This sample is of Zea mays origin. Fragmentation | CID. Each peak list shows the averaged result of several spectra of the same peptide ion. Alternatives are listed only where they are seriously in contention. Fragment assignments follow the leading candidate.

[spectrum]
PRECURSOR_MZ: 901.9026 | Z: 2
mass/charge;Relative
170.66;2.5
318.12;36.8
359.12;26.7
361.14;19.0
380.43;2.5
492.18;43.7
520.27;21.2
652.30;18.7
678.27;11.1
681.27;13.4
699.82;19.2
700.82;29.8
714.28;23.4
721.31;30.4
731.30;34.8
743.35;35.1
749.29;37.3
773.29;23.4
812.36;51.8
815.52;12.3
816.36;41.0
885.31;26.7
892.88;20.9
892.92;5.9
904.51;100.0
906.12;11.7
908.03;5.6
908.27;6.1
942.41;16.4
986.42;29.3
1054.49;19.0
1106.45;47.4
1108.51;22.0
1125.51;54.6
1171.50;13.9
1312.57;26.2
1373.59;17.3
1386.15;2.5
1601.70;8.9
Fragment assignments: y6+ at 812.36; y8+ at 1054.49; y9+ at 1125.51; y11++ at 699.82; y12++ at 743.35; b3+ at 318.12; b5+ at 492.18; b6+ at 678.27; b7+ at 749.29; b10+ at 1106.45; y9-NH3+ at 1108.51; b7-H2O+ at 731.30; a7+ at 721.31; prec-H2O++ at 892.88; internal SSW at 361.14
Candidate: TTDSSWALEDFHHEK
Certainty: 99%
PTMs: none
Explained intensity: 50%
Bond coverage: 7 of 14